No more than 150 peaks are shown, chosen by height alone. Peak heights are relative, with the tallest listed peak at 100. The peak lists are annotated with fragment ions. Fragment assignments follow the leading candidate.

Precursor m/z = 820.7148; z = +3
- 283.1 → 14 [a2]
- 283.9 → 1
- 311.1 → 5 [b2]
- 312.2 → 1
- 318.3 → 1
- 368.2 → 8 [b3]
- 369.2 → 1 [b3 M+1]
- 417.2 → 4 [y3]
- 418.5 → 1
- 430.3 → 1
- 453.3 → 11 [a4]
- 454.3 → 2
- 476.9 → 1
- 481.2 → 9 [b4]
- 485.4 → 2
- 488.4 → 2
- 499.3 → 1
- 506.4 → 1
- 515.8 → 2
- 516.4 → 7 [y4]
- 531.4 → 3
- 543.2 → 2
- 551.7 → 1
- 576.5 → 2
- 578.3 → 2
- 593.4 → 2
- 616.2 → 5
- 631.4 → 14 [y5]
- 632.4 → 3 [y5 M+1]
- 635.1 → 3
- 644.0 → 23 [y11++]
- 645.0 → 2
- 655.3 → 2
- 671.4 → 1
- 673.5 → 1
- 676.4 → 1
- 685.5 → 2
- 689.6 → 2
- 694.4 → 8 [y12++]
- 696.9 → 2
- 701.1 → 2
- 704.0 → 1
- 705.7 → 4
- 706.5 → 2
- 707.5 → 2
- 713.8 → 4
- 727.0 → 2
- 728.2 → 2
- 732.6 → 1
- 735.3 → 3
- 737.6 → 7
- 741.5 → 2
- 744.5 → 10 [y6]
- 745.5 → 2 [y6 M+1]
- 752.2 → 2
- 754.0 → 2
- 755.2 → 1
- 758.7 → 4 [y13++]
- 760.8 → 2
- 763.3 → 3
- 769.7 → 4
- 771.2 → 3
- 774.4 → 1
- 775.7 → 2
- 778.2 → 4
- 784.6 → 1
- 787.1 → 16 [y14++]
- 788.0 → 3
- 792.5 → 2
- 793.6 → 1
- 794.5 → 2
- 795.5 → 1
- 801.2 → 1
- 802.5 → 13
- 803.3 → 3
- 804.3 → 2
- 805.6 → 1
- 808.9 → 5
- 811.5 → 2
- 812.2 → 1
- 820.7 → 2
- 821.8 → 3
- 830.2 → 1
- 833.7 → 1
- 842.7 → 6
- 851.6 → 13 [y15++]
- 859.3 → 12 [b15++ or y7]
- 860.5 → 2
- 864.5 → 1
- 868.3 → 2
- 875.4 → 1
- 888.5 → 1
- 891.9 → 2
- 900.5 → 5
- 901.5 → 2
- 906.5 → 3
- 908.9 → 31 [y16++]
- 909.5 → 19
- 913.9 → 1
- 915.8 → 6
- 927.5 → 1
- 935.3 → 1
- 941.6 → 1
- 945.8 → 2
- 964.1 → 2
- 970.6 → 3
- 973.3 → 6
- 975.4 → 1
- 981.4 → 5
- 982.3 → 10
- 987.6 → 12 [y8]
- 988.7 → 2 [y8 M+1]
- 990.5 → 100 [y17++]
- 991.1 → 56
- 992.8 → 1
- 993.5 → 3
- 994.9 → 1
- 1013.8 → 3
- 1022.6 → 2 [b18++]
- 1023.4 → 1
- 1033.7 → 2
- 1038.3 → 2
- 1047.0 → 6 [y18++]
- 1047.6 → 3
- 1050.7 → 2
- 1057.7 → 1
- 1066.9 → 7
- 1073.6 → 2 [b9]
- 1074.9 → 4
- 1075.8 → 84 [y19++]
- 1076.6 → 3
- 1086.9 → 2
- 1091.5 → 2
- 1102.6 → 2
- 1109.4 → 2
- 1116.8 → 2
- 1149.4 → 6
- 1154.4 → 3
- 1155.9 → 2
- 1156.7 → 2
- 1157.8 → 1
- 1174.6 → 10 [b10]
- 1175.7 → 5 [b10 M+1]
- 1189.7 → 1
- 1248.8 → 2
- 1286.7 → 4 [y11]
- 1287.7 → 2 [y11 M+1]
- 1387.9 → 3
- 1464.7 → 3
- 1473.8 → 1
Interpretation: YFGIYDEGKTPSDQDLDVQNR (prob. 99%)
Modifications: none | Chemical formula: C107H158N28O39 | Precursor error: -0.6 ppm | Intensity explained: 54% | Backbone bonds with an ion: 14 of 20 | Protein match: Uncharacterized protein (SAMN02745229_03674, A0A1M6E648) | Protein positions: 300-320 | Protein's organism: Butyrivibrio fibrisolvens | Neutral mass: 2459.123 Da

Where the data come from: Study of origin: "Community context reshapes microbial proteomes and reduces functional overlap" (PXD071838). The sample was digested using trypsin. Fragment ions were generated by CID. Fragment m/z values are accurate only to about 0.5.